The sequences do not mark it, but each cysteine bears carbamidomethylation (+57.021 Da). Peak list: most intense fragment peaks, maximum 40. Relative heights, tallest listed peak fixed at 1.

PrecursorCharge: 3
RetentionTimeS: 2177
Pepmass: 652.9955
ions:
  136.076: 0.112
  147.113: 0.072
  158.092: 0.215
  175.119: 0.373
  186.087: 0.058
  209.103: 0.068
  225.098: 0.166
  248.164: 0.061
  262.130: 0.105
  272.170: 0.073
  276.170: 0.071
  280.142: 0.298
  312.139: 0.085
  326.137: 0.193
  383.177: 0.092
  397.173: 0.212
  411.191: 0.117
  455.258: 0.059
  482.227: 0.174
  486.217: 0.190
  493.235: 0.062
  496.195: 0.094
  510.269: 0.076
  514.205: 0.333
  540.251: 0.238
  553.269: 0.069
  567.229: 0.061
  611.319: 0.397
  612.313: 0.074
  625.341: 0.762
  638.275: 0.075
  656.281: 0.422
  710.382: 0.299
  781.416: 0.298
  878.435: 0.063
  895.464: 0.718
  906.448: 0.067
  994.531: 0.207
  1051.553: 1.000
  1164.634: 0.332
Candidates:
1. AAHSSMAHLGVNAVTYATR 99%
Modifications: none
Error: +0.6 ppm
Bond coverage: 12 of 18
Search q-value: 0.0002
Protein: Acetylornithine deacetylase (SAMN04488557_0041, A0A1I7MTH2)
Protein positions: 193-211
Measured neutral mass: 1955.965 Da
Labelled peaks: 175.119 [y1], 276.170 [y2], 510.269 [y4], 611.319 [y5], 710.382 [y6], 781.416 [y7], 895.464 [y8], 994.531 [y9], 1051.553 [y10], 1164.634 [y11], 280.142 [b3], 656.281 [b7], 397.173 [b8²⁺], 482.227 [b10²⁺], 158.092 [y1-NH3], 493.235 [y4-NH3], 878.435 [y8-NH3], 262.130 [b3-H2O], 567.229 [b6-H2O], 638.275 [b7-H2O], 186.087 [int NA], 209.103 [int AH], 225.098 [int HS], 136.076 [imm. Y]

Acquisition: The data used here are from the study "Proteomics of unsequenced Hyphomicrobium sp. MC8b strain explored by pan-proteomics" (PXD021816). Sample organism: Hyphomicrobium sp. MC8b. Conditions of this sample: strain: MC8b; material: cells; medium: mineral minimal medium; time: exponential phase; genome: PRJEB40967. The proteins underwent trypsin digestion. Measurements were performed with Q Exactive HF as the instrument.